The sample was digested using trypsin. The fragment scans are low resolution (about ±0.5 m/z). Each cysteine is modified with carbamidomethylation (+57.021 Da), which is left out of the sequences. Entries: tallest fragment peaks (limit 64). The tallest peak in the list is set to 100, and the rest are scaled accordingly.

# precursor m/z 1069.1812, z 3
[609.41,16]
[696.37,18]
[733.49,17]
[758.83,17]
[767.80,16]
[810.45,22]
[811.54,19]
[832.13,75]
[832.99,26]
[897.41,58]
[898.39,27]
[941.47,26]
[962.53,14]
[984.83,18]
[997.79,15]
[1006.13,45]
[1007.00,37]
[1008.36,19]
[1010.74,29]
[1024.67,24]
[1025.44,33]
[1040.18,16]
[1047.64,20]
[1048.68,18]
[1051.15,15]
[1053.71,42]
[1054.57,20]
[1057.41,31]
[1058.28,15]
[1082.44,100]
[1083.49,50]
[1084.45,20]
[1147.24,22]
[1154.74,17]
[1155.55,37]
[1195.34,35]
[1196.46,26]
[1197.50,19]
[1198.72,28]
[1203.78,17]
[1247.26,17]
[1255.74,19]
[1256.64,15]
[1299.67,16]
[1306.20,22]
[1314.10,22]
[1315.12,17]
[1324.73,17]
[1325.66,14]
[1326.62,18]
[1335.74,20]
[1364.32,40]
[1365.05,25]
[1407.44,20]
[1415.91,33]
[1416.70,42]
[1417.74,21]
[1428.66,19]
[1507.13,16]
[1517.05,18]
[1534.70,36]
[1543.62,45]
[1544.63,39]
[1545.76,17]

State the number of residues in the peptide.
Its length is 28 residues.

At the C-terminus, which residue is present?
R (arginine).

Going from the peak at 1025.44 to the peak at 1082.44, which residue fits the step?
The two peaks differ by 57.00; this matches glycine (G), residue mass 57.02.

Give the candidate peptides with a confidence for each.
1) VSYETGYNMIHFTPIQELGQSNSAYSIR: 99%

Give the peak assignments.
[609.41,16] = y5
[696.37,18] = y6
[733.49,17] = unknown
[758.83,17] = unknown
[767.80,16] = unknown
[810.45,22] = y7
[811.54,19] = unknown
[832.13,75] = y15++
[832.99,26] = unknown
[897.41,58] = y8
[898.39,27] = y8 M+1
[941.47,26] = b16++
[962.53,14] = unknown
[984.83,18] = unknown
[997.79,15] = unknown
[1006.13,45] = b17++
[1007.00,37] = unknown
[1008.36,19] = unknown
[1010.74,29] = unknown
[1024.67,24] = y18++
[1025.44,33] = y9
[1040.18,16] = unknown
[1047.64,20] = unknown
[1048.68,18] = unknown
[1051.15,15] = unknown
[1053.71,42] = unknown
[1054.57,20] = unknown
[1057.41,31] = unknown
[1058.28,15] = unknown
[1082.44,100] = y10
[1083.49,50] = y10 M+1
[1084.45,20] = unknown
[1147.24,22] = unknown
[1154.74,17] = unknown
[1155.55,37] = b20++
[1195.34,35] = unknown
[1196.46,26] = unknown
[1197.50,19] = unknown
[1198.72,28] = b21++
[1203.78,17] = y21++
[1247.26,17] = unknown
[1255.74,19] = b22++
[1256.64,15] = unknown
[1299.67,16] = unknown
[1306.20,22] = unknown
[1314.10,22] = y23++
[1315.12,17] = unknown
[1324.73,17] = y12
[1325.66,14] = y12 M+1
[1326.62,18] = unknown
[1335.74,20] = unknown
[1364.32,40] = y24++
[1365.05,25] = unknown
[1407.44,20] = unknown
[1415.91,33] = b25++
[1416.70,42] = unknown
[1417.74,21] = unknown
[1428.66,19] = y25++
[1507.13,16] = b27-H2O++
[1517.05,18] = unknown
[1534.70,36] = unknown
[1543.62,45] = b13
[1544.63,39] = b13 M+1
[1545.76,17] = unknown